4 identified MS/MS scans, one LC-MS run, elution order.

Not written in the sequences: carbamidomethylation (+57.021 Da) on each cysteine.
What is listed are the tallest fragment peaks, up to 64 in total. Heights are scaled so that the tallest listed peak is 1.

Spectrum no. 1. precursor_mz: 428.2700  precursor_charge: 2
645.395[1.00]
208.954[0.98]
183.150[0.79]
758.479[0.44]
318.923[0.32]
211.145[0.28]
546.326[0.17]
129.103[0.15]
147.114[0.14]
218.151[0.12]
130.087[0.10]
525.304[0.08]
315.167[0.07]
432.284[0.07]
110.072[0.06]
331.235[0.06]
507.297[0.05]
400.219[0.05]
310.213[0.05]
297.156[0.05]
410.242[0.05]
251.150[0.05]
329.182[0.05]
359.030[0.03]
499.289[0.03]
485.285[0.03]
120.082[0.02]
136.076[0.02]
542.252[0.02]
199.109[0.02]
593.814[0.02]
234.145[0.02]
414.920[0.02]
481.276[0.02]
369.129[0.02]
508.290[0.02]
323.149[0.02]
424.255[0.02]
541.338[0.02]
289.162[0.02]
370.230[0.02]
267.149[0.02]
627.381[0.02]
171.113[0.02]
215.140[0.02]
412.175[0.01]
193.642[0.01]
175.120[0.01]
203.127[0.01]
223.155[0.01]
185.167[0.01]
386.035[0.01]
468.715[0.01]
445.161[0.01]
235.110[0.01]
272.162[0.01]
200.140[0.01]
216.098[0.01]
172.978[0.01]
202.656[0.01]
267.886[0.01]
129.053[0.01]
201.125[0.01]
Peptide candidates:
  PIVNTLAK (confident, 99%)
Marked peaks: y1-H2O 129.103; y1-NH3 130.087; y1 147.114; a2 183.150; y2-H2O 200.140; y2-NH3 201.125; b2 211.145; int TL 215.140; int NT 216.098; y2 218.151; int VNT-H2O 297.156; b3 310.213; int VNT 315.167; int NTL 329.182; y3 331.235; int NTLA 400.219; b4 424.255; y4 432.284; b5-H2O 507.297; b5 525.304; y5 546.326; y6-H2O 627.381; y6 645.395; y7 758.479

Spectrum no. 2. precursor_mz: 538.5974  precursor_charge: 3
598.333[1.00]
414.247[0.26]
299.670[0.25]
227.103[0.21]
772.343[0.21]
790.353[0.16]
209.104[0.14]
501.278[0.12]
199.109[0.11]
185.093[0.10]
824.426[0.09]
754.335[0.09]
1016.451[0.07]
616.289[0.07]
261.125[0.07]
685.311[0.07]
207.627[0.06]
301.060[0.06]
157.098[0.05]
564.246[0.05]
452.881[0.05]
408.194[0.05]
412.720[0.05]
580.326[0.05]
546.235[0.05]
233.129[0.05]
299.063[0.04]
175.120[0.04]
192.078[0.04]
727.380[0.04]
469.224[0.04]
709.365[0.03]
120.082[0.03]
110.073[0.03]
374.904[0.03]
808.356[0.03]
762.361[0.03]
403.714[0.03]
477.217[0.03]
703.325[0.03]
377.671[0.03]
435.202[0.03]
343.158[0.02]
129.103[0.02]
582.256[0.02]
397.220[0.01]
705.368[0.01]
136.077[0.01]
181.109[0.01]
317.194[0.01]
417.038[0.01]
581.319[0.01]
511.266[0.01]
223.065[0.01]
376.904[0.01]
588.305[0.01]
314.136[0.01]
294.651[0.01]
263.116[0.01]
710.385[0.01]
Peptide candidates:
  AHPYFSSPEPSPAAR (confident, 99%)
Marked peaks: imm(H) 110.073; imm(F) 120.082; imm(Y) 136.077; int SP-CO 157.098; y1 175.120; a2 181.109; int SP 185.093; int PE-CO 199.109; y4 2+ 207.627; b2 209.104; int PE 227.103; int PY-CO 233.129; int PY 261.125; y6 2+ 299.670; int SPE 314.136; y3 317.194; b6-H2O 2+ 343.158; y4-NH3 397.220; y8-H2O 2+ 403.714; int PYF 408.194; y8 2+ 412.720; y4 414.247; b8-H2O 2+ 435.202; b4 469.224; y5 501.278; y6-H2O 580.326; int PYFSS 582.256; y6 598.333; b5 616.289; b6-H2O 685.311; b6 703.325; y7-H2O 709.365; y7 727.380; a7 762.361; b7-H2O 772.343; b7 790.353; y8 824.426; b9 1016.451

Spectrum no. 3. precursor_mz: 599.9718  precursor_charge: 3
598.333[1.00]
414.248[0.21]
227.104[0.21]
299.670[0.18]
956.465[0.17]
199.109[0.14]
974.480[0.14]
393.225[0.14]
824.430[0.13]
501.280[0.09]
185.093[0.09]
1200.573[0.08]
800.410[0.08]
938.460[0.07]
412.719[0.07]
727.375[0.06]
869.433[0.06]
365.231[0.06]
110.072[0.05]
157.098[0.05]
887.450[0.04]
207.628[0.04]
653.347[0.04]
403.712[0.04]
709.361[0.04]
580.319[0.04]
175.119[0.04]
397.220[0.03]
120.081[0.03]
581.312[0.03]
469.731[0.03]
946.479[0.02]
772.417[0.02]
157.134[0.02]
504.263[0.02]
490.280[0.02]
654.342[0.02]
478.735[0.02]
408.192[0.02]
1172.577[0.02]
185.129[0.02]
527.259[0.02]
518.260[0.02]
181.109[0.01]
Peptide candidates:
  ALAHPYFSSPEPSPAAR (confident, 99%)
Marked peaks: imm(H) 110.072; imm(F) 120.081; int SP-CO 157.098; a2 157.134; y1 175.119; int SP 185.093; b2 185.129; int PE-CO 199.109; y4 2+ 207.628; int PE 227.104; y6 2+ 299.670; a4 365.231; b4 393.225; y4-NH3 397.220; y8-H2O 2+ 403.712; int PYF 408.192; y8 2+ 412.719; y4 414.248; b9-H2O 2+ 478.735; b5 490.280; y5 501.280; b10-H2O 2+ 527.259; y6-H2O 580.319; y6-NH3 581.312; y6 598.333; b6 653.347; y7-H2O 709.361; y7 727.375; a7 772.417; b7 800.410; y8 824.430; b8-H2O 869.433; b8 887.450; a9 946.479; b9-H2O 956.465; b9 974.480; a11 1172.577; b11 1200.573

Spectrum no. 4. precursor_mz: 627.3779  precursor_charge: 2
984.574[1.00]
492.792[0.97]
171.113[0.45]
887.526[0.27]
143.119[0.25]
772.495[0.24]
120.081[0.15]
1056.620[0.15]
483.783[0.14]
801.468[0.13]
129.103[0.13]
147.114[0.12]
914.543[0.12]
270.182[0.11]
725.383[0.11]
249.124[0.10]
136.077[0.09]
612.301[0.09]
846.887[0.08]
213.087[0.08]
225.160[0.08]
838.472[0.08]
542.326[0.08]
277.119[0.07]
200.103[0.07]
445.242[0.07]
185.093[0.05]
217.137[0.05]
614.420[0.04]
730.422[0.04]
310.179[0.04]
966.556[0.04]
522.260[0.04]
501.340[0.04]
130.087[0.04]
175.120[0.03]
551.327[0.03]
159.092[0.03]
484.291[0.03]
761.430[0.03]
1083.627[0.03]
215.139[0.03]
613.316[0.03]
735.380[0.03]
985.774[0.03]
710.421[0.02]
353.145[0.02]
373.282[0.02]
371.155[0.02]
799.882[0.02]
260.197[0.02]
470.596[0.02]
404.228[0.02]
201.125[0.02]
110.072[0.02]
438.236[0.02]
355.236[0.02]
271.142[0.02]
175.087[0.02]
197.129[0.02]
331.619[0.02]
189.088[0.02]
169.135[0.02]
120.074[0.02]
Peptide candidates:
  GIVPDGTLQLLK (confident, 99%)
Marked peaks: y1-H2O 129.103; y1-NH3 130.087; a2 143.119; y1 147.114; int VP-CO 169.135; b2 171.113; int PD-CO 185.093; int VP 197.129; int PD 213.087; int TL 215.139; y2 260.197; b3 270.182; int LQL 355.236; int PDGT 371.155; y3 373.282; y9-H2O 2+ 483.783; y9 2+ 492.792; y4 501.340; y10 2+ 542.326; int PDGTLQ 612.301; y5 614.420; y7 772.495; y8 887.526; y9-H2O 966.556; y9 984.574

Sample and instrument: The sample comes from Homo sapiens. The method of fragmentation was HCD.